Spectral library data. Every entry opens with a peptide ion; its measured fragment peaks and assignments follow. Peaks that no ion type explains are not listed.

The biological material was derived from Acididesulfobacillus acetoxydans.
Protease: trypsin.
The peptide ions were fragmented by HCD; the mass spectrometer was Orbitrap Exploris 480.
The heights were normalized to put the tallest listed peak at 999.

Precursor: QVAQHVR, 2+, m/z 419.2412
101.071	232	a1
110.072	400	Imm-H
175.120	559	y1
200.141	232	a2
209.142	70	internal HV-CO
210.125	70	b2-H2O
228.135	68	b2
237.136	77	internal HV
274.189	170	y2
299.174	84	b3
305.677	116	y5^2+
410.236	523	parent-H2O^2+
410.730	647	parent-NH3^2+
411.244	583	y3
522.280	107	y4-NH3
539.308	329	y4
593.320	112	y5-NH3
610.345	999	y5
709.414	220	y6
837.476	130	parent
ID confidence: 99%

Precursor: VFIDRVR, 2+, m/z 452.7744
112.088	118	Imm-R-NH3
120.081	638	Imm-F
175.120	738	y1
219.150	939	a2
247.146	464	b2
274.190	146	y2
329.707	208	y5^2+
385.222	446	internal IDR
394.724	93	y6-NH3^2+
403.240	742	y6^2+
413.266	102	y3-NH3
430.289	195	y3
443.768	107	parent-H2O^2+
444.259	106	parent-NH3^2+
484.290	446	internal IDRV
528.292	437	y4-NH3
545.318	106	y4
631.359	319	b5
640.393	140	y5-H2O
641.378	999	y5-NH3
658.406	265	y5
702.435	191	a6
730.433	188	b6
788.447	606	y6-NH3
805.472	169	y6
ID confidence: 99%

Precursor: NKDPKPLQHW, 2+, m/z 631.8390
101.072	44	Imm-Q
110.072	192	Imm-H
159.093	38	Imm-W
205.097	36	y1
225.136	61	b2-H2O
226.120	245	b2-NH3
243.146	221	b2
244.131	44	internal KD
324.147	47	y2-H2O
339.204	46	internal PLQ
340.163	108	b3-H2O
341.142	124	b3-NH3
342.157	298	y2
358.174	596	b3
453.258	63	y7^2+
470.222	70	y3
476.267	50	internal PLQH
510.770	53	y8^2+
529.791	178	b9^2+
564.352	91	internal PKPLQ
574.813	62	y9^2+
583.314	45	b5
622.829	62	parent-H2O^2+
623.326	226	parent-NH3^2+
680.356	508	y5
701.412	210	internal PKPLQH
808.450	64	y6
905.504	999	y7
921.505	172	b8
1020.527	209	y8
ID confidence: 99%

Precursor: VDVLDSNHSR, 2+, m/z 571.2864
110.072	94	Imm-H
175.120	363	y1
187.109	189	a2
215.104	507	b2
314.174	292	b3
399.213	89	y3
414.703	224	y7^2+
464.236	216	y8^2+
513.258	107	y4
521.750	192	y9^2+
600.285	506	y5
698.298	100	y6-NH3
715.314	999	y6
828.401	838	y7
927.467	227	y8
1042.492	278	y9
ID confidence: 99%